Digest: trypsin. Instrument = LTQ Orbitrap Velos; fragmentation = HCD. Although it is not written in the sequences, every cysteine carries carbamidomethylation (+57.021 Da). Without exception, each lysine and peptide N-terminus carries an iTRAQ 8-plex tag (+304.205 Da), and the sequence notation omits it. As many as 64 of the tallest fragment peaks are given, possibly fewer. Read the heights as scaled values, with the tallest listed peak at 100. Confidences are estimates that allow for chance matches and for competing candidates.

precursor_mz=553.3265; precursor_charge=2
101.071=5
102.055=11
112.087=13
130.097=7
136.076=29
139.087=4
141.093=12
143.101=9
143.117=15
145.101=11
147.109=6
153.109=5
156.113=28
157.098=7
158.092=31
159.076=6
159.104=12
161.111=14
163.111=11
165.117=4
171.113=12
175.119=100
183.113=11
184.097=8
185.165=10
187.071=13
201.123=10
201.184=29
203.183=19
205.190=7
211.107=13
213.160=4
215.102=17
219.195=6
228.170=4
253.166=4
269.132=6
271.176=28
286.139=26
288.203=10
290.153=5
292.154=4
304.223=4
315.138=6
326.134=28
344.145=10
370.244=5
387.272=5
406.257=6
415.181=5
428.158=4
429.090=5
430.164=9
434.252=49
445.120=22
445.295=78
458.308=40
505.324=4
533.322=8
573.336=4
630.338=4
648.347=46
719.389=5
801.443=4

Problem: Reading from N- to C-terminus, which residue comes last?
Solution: R, that is, arginine.

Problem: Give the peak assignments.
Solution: y1 at 175.119; y2 at 288.203; y3 at 387.272; y4 at 458.308; y5 at 573.336; b1 at 434.252; b2 at 533.322; b3 at 648.347; b4 at 719.389; y1-NH3 at 158.092; y2-NH3 at 271.176; y3-NH3 at 370.244; b3-H2O at 630.338; a1 at 406.257; a2 at 505.324; int. VDA at 286.139; immonium E at 102.055; immonium R-NH3 at 112.087

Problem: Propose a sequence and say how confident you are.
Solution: EVDAVLR (prob. 0.99)

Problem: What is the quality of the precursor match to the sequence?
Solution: That is an error of -5.5 ppm, since the calculated m/z is 553.3296.